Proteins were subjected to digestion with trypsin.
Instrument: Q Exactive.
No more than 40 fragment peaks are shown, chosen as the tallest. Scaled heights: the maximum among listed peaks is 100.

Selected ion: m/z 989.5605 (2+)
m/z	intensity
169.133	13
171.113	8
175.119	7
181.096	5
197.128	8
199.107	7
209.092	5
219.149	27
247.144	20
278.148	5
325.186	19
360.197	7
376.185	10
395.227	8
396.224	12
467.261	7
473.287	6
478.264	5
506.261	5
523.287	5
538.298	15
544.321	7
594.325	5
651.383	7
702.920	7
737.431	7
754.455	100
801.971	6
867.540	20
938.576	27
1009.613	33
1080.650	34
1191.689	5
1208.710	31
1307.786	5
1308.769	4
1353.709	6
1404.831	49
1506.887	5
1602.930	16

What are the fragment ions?
754.46 = y7, 1404.83 = y14, 1080.65 = y11, 1009.61 = y10, 1208.71 = y12, 938.58 = y9, 219.15 = a2, 247.14 = b2, 867.54 = y8, 325.19 = internal-PVQ, 1602.93 = y16, 538.30 = internal-PVQAAA, 169.13 = internal-PV-CO, 396.22 = internal-PVQA, 376.19 = b3, 197.13 = internal-PV, 395.23 = internal-PTPV, 171.11 = internal-PT-CO, 199.11 = internal-PT, 702.92 = y14++, 467.26 = internal-PVQAA, 544.32 = y5, 737.43 = y7-NH3, 175.12 = y1, 360.20 = y3, 801.97 = y16++, 473.29 = y4, 1191.69 = y12-NH3, 181.10 = internal-PT-H2O, 1307.79 = y13, 594.33 = internal-PTPVQA, 523.29 = internal-PTPVQ

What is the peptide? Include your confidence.
FVEPTPVQAAAIPLALQGR 0.99

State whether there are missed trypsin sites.
No missed sites.